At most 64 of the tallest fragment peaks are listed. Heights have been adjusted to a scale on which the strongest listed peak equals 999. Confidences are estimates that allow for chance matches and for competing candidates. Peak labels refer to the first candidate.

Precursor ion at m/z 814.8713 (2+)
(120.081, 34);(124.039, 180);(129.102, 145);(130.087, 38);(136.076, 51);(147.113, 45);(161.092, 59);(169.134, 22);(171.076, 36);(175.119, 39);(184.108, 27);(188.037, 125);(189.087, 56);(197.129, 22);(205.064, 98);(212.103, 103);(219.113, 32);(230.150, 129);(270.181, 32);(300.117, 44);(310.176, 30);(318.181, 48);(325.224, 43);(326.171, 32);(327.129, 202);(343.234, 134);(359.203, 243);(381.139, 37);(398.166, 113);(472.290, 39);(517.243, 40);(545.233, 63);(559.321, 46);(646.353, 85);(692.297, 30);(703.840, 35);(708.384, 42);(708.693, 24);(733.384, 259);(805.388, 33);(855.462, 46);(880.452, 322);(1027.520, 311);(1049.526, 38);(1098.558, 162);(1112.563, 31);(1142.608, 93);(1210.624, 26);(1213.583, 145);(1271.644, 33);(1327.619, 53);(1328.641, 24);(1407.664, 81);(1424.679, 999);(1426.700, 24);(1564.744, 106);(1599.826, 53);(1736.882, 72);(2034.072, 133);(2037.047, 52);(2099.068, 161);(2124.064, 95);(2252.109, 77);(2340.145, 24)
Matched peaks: 120.081 -> imm(F); 175.119 -> y1; 184.108 -> internal-PN-CO; 205.064 -> b2; 212.103 -> internal-PN; 219.113 -> internal-AF; 327.129 -> internal-PND; 359.203 -> y3; 398.166 -> internal-PNDA; 472.290 -> y4; 545.233 -> internal-PNDAF; 559.321 -> y5; 646.353 -> y6; 703.840 -> y13-H2O++; 733.384 -> y7; 880.452 -> y8; 1027.520 -> y9; 1098.558 -> y10; 1213.583 -> y11; 1327.619 -> y12; 1407.664 -> y13-NH3; 1424.679 -> y13
Interpretation: GM[Oxidation]PNDAFFSSSLPSR 0.99
Mods: oxidation on M2; Formula: C70H105N19O24S; Mass error: -1.2 ppm; Intensity explained: 58%; Bond coverage: 12 of 14; Neutral mass: 1627.728 Da

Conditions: The analysed material came from Arabidopsis thaliana. The sample: strain: Col-0; material: root; treatment: biotin 150 µM, 1 h; extract: streptavidin pull-down of biotinylated proteins. Digested with trypsin. The measurements were made on Q Exactive HF. The peak lists were processed by MaxQuant, which moves fragments of known charge to their 1+ m/z.